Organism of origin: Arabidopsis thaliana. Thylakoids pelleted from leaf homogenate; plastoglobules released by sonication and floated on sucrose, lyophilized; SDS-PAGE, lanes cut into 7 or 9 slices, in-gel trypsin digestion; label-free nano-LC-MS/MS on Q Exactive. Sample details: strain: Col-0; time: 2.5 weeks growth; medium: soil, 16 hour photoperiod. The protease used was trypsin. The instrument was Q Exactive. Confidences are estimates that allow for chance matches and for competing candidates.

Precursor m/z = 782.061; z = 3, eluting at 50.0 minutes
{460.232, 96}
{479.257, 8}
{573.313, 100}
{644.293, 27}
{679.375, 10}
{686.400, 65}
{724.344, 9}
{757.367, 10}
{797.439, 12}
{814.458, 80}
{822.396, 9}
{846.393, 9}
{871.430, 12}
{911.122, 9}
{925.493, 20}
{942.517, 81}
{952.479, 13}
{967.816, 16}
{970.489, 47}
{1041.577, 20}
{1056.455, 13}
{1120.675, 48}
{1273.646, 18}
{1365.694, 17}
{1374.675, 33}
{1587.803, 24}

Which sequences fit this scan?
DTLGQEINVTCEVQQLLGNNR, very strong

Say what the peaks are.
  460.232 y4
  573.313 y5
  644.293 b6
  686.400 y6
  757.367 b7
  797.439 y7-NH3
  814.458 y7
  871.430 b8
  925.493 y8-NH3
  942.517 y8
  952.479 b9-H2O
  970.489 b9
  1041.577 y9
  1273.646 y11
  1374.675 y12
  1587.803 y14

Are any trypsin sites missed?
No missed cleavages.

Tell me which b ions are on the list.
b6, b7, b8 and b9.